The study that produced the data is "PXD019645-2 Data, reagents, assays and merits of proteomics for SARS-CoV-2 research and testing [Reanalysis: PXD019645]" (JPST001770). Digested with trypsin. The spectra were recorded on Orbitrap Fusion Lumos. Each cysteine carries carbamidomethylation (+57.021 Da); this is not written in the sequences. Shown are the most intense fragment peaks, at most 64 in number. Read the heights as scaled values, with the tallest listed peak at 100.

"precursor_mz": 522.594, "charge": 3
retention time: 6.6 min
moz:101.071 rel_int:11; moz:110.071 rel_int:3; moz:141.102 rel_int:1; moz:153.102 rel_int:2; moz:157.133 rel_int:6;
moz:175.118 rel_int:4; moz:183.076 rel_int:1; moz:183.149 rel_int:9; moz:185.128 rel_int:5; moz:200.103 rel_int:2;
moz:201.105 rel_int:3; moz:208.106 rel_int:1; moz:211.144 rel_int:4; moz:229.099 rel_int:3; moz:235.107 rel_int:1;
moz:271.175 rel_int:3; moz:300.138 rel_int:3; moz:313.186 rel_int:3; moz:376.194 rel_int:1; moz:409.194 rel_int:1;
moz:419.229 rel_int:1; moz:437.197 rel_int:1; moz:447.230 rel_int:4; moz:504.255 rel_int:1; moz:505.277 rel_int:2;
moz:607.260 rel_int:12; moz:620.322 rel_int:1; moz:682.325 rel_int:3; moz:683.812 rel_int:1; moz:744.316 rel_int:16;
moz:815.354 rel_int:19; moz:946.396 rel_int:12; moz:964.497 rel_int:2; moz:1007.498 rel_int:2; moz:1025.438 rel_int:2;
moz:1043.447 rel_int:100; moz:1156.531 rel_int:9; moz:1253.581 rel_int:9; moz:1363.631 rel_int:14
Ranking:
1. LAQPLPMAHCANSR: confident, 99%
Modified residues: only the fixed ones
Elemental formula: C65H108N22O19S2
Calculated monoisotopic mass: 1564.7603 Da
Explained intensity: 92%
Bonds covered: 11 of 13
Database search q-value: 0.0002
Residues whose order the peaks leave open: L1-A2, N12-S13
Peak labels: immonium Q 101.071, immonium H 110.071, a2 157.133, y1 175.118, PL-CO internal 183.149, b2 185.128, AQ internal 200.103, PM-CO internal 201.105, PL internal 211.144, PM internal 229.099, PMA internal 300.138, b3 313.186, y3 376.194, PMAH internal 437.197, y4 447.230, y5 607.260, y12-H2O++ 682.325, y6 744.316, y7 815.354, y8 946.396, y9-H2O 1025.438, y9 1043.447, y10 1156.531, y11 1253.581, y12-H2O 1363.631